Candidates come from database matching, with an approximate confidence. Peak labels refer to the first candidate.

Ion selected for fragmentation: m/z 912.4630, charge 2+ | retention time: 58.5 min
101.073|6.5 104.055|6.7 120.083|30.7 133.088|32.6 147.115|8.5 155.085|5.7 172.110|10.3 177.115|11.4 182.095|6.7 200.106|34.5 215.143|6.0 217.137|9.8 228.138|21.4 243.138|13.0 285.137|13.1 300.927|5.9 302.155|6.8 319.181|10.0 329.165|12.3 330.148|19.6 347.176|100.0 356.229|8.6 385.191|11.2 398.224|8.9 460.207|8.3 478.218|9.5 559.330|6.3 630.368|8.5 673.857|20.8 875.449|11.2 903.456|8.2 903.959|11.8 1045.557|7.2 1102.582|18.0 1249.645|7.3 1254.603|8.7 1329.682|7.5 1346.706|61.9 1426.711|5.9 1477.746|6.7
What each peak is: 101.07 (a1), 104.06 (imm M), 120.08 (imm F), 147.12 (y1), 172.11 (a2), 182.10 (b2-H2O), 200.11 (b2), 228.14 (IN internal), 302.16 (PFG internal), 319.18 (a3), 329.17 (b3-H2O), 330.15 (b3-NH3), 347.18 (b3), 460.21 (b4-H2O), 478.22 (b4), 559.33 (y5), 630.37 (y6), 673.86 (y13(2+)), 875.45 (y8), 903.46 (prec-H2O(2+)), 903.96 (prec-H2O(2+)+i), 1045.56 (y10), 1102.58 (y11), 1249.65 (y12), 1329.68 (y13-NH3), 1346.71 (y13), 1477.75 (y14)
Candidate: QAFMPFGGINMANNALK
ID confidence: confident, 99%
Modifications: none; Molecular formula: C81H126N22O22S2; Error: +14.0 ppm; Matched intensity: 77%; Backbone bonds with an ion: 10 of 16

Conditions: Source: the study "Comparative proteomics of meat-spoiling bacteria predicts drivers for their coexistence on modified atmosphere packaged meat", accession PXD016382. Conditions of this sample: material: bacterial cells; medium: meat simulation medium; time: exponential growth phase. Peptides were produced with trypsin as the protease. Instrument: Q Exactive HF-X (fragmentation by HCD).